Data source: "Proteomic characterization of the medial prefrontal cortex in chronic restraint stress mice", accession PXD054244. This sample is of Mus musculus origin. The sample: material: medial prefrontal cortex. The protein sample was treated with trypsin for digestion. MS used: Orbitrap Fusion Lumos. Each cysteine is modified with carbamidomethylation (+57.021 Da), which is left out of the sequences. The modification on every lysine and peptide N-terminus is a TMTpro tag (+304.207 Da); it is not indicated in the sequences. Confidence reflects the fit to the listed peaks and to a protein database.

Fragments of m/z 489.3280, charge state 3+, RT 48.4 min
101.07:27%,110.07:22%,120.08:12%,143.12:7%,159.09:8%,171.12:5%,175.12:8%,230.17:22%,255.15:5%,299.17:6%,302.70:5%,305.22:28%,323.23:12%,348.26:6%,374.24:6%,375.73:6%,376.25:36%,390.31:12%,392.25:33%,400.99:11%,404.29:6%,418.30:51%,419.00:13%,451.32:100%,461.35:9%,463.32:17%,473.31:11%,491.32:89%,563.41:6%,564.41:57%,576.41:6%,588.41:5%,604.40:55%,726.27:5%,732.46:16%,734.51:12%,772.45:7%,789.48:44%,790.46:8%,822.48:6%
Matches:
1. SVLQGLLK (confidence 99%)
Modifications: only the fixed ones
Formula: C55[13C]14H122N12[15N]4O17
Monoisotopic mass: 1464.9525 Da
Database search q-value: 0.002
Explained peaks: immonium Q 101.07 | internal GL-CO 143.12 | internal GL 171.12 | internal LQG 299.17 | whole tag 305.22 | b1 392.25 | y1 451.32 | a2 463.32 | b2-H2O 473.31 | b2 491.32 | y2 564.41 | a3 576.41 | b3 604.40 | b4 732.46 | y4 734.51 | b5-NH3 772.45 | b5 789.48